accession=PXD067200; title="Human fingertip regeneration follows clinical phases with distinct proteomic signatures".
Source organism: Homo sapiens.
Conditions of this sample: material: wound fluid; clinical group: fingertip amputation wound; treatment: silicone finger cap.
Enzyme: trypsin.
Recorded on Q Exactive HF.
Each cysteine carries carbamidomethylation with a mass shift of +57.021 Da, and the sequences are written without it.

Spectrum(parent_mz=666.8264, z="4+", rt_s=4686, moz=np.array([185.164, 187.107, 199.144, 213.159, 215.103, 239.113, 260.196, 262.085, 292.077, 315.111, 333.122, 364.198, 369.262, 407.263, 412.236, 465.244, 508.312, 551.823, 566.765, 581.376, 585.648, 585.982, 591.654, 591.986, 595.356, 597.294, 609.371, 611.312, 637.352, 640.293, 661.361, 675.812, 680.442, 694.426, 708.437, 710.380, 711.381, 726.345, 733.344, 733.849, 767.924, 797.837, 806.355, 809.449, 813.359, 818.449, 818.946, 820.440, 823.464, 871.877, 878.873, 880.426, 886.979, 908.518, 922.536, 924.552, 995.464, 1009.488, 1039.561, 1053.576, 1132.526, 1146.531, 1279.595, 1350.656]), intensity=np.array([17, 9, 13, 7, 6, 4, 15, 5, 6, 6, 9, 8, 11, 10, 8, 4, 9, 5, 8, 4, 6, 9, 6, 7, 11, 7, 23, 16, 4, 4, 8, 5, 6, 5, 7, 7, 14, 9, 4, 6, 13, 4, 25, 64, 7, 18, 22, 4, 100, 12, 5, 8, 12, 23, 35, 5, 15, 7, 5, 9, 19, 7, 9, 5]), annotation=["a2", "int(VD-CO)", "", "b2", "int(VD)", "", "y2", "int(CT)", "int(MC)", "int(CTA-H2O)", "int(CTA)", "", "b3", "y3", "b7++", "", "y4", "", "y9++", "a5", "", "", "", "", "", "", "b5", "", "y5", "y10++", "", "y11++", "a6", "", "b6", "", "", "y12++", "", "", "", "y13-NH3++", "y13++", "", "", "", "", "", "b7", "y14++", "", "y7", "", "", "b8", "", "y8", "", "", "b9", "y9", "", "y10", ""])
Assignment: LVRPE(me)VDVMCTAFHDNEETFLK
How sure: more likely than not, 75%
Other possibilities: LVRPEVD(me)VMCTAFHDNEETFLK, less likely, 5%
These differ only in where the modification sits.
Protein match: Albumin (ALB, P02768)
Location: 139-160
Species: Homo sapiens
Observed mass: 2663.276 Da